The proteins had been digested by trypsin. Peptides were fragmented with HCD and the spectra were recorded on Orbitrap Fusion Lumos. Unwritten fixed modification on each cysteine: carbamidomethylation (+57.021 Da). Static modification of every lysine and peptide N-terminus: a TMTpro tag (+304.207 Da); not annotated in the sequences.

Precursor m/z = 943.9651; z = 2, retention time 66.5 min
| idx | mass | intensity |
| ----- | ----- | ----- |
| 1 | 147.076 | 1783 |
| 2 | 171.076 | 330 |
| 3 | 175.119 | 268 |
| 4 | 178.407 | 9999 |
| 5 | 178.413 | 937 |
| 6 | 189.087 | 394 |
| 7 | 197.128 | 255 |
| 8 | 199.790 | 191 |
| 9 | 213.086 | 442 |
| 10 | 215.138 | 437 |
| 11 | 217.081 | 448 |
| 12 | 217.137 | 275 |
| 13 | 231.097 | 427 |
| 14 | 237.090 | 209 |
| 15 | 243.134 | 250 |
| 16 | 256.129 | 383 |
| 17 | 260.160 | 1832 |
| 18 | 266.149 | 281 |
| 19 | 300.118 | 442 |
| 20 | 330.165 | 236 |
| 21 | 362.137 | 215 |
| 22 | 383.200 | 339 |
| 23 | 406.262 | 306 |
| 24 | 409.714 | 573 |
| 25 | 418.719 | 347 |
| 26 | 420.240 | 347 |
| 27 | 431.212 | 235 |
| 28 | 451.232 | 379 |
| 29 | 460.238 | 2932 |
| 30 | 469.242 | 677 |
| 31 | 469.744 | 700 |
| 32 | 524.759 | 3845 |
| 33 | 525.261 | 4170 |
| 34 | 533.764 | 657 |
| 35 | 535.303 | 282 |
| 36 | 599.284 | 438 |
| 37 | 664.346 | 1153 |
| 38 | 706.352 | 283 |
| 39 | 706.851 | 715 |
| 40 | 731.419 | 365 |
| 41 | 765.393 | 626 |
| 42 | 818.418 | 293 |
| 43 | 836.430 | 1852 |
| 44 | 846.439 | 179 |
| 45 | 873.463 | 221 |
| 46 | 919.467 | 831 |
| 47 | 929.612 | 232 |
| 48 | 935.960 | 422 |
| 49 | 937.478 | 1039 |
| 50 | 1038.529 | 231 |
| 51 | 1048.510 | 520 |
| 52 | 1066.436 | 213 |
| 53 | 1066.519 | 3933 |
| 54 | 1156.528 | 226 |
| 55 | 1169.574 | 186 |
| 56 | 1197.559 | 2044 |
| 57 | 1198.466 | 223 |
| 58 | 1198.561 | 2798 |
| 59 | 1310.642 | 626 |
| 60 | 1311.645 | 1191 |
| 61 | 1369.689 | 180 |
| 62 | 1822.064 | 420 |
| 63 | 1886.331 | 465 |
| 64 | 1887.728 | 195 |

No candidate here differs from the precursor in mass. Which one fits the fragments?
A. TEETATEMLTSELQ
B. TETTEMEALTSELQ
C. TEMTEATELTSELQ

Option A. The b and y ions that match come to 11 for A, 6 for B and 6 for C.

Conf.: confident
Peak annotations: 1066.519 b7, 1198.561 b8 isotope, 1197.559 b8, 836.430 b5, 260.160 y2, 147.076 y1, 664.346 b3, 937.478 b6, 919.467 b6-H2O, 765.393 b4, 1310.642 b9, 1048.510 b7-H2O, 406.262 b1, 818.418 b5-H2O, 535.303 b2, 243.134 y2-NH3, 330.165 SEL internal, 431.212 LTSE internal, 1038.529 a7, 362.137 TEM internal